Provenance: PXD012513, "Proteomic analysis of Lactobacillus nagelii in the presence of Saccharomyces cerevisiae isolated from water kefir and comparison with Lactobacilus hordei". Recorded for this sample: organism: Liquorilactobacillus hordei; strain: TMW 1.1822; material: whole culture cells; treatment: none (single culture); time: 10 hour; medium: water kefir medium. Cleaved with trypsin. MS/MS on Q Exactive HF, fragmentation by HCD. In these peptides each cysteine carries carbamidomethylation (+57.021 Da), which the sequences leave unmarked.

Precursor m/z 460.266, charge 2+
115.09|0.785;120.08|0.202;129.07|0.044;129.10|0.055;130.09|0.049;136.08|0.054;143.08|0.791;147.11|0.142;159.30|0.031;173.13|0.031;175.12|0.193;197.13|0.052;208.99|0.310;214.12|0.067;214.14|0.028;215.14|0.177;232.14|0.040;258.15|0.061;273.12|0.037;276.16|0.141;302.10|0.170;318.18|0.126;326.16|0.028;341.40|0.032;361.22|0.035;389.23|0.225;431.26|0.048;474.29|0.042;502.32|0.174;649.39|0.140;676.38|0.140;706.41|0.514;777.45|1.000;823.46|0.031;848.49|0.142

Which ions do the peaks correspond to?
y7+	777.45
b2+	143.08
a2+	115.09
y6+	706.41
y3+	389.23
imm. F	120.08
y1+	147.11
y8+	848.49
y2+	276.16
y5+	649.39
int(GFL)	318.18
b3+	214.12
y2-H2O+	258.15
y1-H2O+	129.10
y1-NH3+	130.09
int(GFLL)	431.26
int(AG)	129.07

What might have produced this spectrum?
#1 AAAGFLLEK	very strong

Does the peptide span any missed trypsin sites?
No missed cleavages.

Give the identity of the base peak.
That's y7+ at m/z 777.45, in other words the last 7 residues (AGFLLEK), charge 1+.

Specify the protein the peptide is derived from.
Phosphoglycerate kinase (pgk, A0A3Q8CQ30, Liquorilactobacillus nagelii), residues 171 to 179 (shared; other genes: 1).

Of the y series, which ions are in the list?
y1, y2, y3, y5, y6, y7 and y8.